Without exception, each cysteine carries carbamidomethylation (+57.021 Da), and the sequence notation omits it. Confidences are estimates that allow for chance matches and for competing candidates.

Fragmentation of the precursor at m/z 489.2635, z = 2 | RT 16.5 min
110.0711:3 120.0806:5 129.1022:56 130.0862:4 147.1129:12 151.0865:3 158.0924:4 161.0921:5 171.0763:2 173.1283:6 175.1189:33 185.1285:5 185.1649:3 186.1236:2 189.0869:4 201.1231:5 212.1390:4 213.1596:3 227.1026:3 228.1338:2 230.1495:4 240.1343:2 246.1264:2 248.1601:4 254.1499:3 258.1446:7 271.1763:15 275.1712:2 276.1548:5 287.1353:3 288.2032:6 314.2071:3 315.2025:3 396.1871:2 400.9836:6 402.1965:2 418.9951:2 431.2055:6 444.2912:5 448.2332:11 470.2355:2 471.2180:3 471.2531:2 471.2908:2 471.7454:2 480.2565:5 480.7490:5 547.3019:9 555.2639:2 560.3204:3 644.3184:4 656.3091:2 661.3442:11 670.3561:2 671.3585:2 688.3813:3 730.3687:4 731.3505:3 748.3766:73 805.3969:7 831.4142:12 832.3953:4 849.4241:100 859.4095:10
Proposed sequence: KTSNVCIR - firm
Elemental formula: C39H72N14O13S; Intensity explained: 61%; Taxon: Homo sapiens; Residues whose order the peaks leave open: none
Peak labels: 849.4241 y7; 748.3766 y6; 175.1189 y1; 271.1763 y2-NH3; 831.4142 y7-H2O; 448.2332 y3; 661.3442 y5; 547.3019 y4; 431.2055 y3-NH3; 288.2032 y2; 480.7490 p-NH3++; 161.0921 int. TS-CO; 480.2565 p-H2O++; 158.0924 y1-NH3; 832.3953 y7-NH3; 230.1495 b2; 644.3184 y5-NH3; 189.0869 int. TS; 730.3687 y6-H2O; 212.1390 b2-H2O; 731.3505 y6-NH3; 171.0763 int. TS-H2O; 402.1965 int. TSNV

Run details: The origin of the sample is Homo sapiens. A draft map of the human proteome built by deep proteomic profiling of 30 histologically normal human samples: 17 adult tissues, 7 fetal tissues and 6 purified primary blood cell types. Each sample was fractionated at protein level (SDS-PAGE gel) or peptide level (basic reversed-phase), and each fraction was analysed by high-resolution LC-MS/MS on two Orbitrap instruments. Experimental condition: clinical group: histologically normal; time: adult; material: ovary; extract: SDS-PAGE gel protein fractionation; method: gel fractionation, LTQ Orbitrap Elite; fraction: 07. Protease: trypsin. Ion dissociation was performed by HCD.